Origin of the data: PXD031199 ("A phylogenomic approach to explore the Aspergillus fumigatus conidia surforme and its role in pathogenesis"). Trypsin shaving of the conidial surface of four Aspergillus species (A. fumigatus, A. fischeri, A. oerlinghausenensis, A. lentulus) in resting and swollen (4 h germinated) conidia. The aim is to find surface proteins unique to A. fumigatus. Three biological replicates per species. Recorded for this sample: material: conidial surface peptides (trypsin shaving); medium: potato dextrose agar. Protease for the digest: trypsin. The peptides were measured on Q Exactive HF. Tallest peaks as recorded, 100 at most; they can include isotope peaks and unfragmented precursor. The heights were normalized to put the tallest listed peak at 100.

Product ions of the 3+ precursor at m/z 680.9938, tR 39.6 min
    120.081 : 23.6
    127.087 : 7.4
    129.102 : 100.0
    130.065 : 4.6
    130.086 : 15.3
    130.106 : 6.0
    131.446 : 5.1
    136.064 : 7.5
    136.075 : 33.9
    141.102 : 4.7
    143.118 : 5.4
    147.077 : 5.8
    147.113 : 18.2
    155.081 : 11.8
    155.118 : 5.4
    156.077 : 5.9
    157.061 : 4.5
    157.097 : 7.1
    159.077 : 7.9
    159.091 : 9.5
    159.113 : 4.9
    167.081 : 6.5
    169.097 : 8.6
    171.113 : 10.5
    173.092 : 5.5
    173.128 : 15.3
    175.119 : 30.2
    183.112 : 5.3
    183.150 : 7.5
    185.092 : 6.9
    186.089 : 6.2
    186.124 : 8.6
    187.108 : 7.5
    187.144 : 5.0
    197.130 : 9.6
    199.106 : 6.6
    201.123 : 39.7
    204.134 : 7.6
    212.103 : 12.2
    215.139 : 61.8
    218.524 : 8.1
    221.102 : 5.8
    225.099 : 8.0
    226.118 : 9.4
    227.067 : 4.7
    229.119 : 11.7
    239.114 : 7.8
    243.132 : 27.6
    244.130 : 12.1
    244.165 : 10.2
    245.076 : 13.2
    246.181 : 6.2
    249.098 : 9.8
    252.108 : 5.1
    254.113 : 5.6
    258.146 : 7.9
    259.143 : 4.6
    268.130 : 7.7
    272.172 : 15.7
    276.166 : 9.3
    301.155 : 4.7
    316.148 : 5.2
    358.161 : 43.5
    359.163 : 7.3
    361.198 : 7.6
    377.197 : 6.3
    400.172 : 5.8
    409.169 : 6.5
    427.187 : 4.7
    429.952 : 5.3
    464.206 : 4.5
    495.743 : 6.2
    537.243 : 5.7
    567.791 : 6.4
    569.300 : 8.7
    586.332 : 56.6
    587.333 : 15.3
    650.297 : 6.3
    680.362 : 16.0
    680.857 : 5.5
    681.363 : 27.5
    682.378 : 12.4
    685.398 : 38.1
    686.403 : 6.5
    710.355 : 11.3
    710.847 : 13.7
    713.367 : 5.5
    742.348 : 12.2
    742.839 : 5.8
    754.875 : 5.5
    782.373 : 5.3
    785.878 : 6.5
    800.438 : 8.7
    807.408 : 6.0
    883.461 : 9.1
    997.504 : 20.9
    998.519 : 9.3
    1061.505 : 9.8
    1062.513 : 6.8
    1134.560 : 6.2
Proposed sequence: LEDLSPSTHNM[Oxidation]DVPNVTR (99%)
PTMs: oxidation on M11
Chemical formula: C84H137N25O32S
Precursor error: +0.7 ppm
Measured neutral mass: 2039.960 Da
Assigned peaks: 175.119 -> y1; 215.139 -> a2; 243.132 -> b2; 259.143 -> y2-17; 276.166 -> y2; 316.148 -> int DLS; 358.161 -> b3; 359.163 -> b3 iso1; 537.243 -> int PSTHN; 569.300 -> y5-17; 586.332 -> y5; 587.333 -> y5 iso1; 650.297 -> y11(2+); 685.398 -> y6; 686.403 -> y6 iso1; 742.348 -> b7; 785.878 -> y14(2+); 800.438 -> y7; 883.461 -> y8-64; 997.504 -> y9-64; 1061.505 -> y9; 1062.513 -> y9 iso1; 1134.560 -> y10-64